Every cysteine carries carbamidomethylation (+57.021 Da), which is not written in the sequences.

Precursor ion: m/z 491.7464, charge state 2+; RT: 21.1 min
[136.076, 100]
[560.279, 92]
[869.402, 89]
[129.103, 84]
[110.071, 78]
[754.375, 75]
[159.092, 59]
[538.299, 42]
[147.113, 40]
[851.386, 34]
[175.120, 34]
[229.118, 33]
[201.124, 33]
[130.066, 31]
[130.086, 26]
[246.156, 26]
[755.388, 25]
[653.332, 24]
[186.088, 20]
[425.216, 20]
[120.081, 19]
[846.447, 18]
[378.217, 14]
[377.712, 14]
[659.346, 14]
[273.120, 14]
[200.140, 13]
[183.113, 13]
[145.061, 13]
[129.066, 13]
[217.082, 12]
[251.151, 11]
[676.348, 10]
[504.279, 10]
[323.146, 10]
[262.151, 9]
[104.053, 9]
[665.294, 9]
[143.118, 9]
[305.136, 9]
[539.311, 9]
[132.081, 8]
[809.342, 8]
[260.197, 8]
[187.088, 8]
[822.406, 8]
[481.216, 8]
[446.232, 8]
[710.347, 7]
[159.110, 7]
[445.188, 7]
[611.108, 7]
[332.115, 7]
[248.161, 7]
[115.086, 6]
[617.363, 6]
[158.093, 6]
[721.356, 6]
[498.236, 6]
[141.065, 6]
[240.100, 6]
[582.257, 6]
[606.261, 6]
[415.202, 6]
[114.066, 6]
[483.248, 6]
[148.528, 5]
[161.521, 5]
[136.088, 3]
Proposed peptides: {"IDTDLYSR": "very high"}
Modifications: none
Formula: C42H67N11O16
Residues whose order the peaks leave open: none
Matched peaks: 136.08 Y immonium; 869.40 y7; 754.38 y6; 538.30 y4; 851.39 y7-H2O; 175.12 y1; 229.12 b2; 201.12 a2; 653.33 y5; 425.22 y3; 262.15 y2; 445.19 b4; 158.09 y1-NH3
Probably co-isolated: NAHSATTWSGQYVGGAEAR (4+), giving 186.09 b2; 246.16 y2; 323.15 b3; 481.22 b5; 560.28 y6; 659.35 y7

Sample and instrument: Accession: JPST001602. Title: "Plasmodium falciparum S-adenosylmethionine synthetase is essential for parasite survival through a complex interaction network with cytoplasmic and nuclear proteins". The sample: organism: Plasmodium falciparum; strain: NF54; extract: streptavidin pull-down of biotinylated proteins; method: nanoLC-MS/MS Orbitrap Exploris 480 DDA positive mode. Digested with trypsin. MS2 fragmentation method: HCD.